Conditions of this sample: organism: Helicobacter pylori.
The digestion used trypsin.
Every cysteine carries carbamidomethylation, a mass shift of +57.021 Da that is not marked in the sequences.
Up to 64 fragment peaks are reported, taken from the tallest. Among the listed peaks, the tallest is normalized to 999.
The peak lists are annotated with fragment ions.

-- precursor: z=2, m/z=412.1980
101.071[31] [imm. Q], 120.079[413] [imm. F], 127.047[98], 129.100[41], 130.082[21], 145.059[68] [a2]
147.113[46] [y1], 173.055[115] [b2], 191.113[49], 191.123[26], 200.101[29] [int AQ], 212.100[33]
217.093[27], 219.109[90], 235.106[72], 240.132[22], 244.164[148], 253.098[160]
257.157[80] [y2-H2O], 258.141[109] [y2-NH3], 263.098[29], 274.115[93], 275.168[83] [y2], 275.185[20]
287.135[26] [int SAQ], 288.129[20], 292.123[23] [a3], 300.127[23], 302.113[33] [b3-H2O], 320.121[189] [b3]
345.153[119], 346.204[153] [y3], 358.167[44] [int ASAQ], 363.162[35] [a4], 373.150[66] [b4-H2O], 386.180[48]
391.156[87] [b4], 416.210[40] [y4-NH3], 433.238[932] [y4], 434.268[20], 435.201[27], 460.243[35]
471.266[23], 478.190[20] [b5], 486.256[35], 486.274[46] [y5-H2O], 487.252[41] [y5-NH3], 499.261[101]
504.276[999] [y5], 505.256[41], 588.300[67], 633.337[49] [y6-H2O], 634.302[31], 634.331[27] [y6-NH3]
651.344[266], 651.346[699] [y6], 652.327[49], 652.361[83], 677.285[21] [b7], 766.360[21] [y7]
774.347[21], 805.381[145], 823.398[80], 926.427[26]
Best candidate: GDFASAQK 99%
Modifications: none
Elemental formula: C35H54N10O13
Error: -7.0 ppm
Intensity explained: 67%
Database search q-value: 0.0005